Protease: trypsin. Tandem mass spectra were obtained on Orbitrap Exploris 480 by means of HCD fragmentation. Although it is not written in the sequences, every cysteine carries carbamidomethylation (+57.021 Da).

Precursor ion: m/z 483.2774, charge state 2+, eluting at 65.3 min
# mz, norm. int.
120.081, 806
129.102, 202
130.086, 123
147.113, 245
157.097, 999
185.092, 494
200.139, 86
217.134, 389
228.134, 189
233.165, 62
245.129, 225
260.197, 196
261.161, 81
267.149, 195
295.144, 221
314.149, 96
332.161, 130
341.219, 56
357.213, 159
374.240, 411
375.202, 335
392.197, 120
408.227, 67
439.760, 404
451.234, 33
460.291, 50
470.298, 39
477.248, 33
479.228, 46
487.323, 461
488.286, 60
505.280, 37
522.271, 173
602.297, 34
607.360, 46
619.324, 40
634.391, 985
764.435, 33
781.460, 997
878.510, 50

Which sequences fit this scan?
1) SPFFINLK (99%)

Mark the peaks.
120.081: immonium F
129.102: y(1)-H2O
130.086: y(1)-NH3
147.113: y(1)
157.097: a(2)
185.092: b(2)
200.139: internal-IN-CO
217.134: internal-PF-CO
228.134: internal-IN
233.165: internal-FI-CO
245.129: internal-PF
260.197: y(2)
261.161: internal-FI
267.149: internal-FF-CO
295.144: internal-FF
314.149: b(3)-H2O
332.161: b(3)
341.219: internal-INL
357.213: y(3)-NH3
374.240: y(3)
375.202: internal-FIN
392.197: internal-PFF
408.227: internal-FFI
439.760: y(7)++
451.234: a(4)
470.298: y(4)-NH3
479.228: b(4)
487.323: y(4)
488.286: internal-FINL
505.280: internal-PFFI
522.271: internal-FFIN
619.324: internal-PFFIN
634.391: y(5)
764.435: y(6)-NH3
781.460: y(6)
878.510: y(7)

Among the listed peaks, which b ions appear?
b2, b3 and b4.